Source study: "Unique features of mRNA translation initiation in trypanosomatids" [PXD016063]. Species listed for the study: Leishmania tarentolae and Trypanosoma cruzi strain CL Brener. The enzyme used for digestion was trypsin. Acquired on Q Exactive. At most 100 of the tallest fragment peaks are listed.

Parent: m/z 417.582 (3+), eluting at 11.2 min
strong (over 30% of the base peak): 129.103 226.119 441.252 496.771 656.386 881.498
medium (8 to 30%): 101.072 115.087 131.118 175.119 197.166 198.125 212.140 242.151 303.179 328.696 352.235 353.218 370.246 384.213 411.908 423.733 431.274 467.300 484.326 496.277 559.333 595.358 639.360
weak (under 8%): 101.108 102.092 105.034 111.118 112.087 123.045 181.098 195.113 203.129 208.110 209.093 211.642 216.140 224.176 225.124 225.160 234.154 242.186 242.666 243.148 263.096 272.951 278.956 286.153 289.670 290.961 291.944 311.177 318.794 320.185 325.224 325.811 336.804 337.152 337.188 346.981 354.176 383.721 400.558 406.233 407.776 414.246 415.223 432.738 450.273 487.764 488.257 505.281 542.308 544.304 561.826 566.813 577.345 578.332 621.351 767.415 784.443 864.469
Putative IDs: {"KLQPQPQKQR": "99%"}
Mods: none
Calculated monoisotopic mass: 1249.7255 Da
Neutral mass: 1249.724 Da
Peak annotations:
- Imm-Q, 101.072
- a1, 101.108
- Imm-R-NH3, 112.087
- y1, 175.119
- QP-CO internal, 198.125
- y3 2+, 216.140
- b2-H2O, 224.176
- b2-NH3, 225.160
- QP internal, 226.119
- b4 2+, 234.154
- LQ internal, 242.151
- b2, 242.186
- y2-NH3, 286.153
- b5-NH3 2+, 289.670
- y2, 303.179
- y5-NH3 2+, 320.185
- y5 2+, 328.696
- y8 3+, 337.188
- b3-H2O, 352.235
- b3-NH3, 353.218
- QPQ internal, 354.176
- b3, 370.246
- y6-NH3 2+, 384.213
- parent-NH3 3+, 411.908
- y3-NH3, 414.246
- y3, 431.274
- y7-NH3 2+, 432.738
- y7 2+, 441.252
- b4-NH3, 450.273
- b4, 467.300
- y8-NH3 2+, 496.771
- y8 2+, 505.281
- y4-NH3, 542.308
- y4, 559.333
- y9 2+, 561.826
- b5-H2O, 577.345
- b5-NH3, 578.332
- b5, 595.358
- y5-NH3, 639.360
- y5, 656.386
- y6-NH3, 767.415
- y6, 784.443
- y7-NH3, 864.469
- y7, 881.498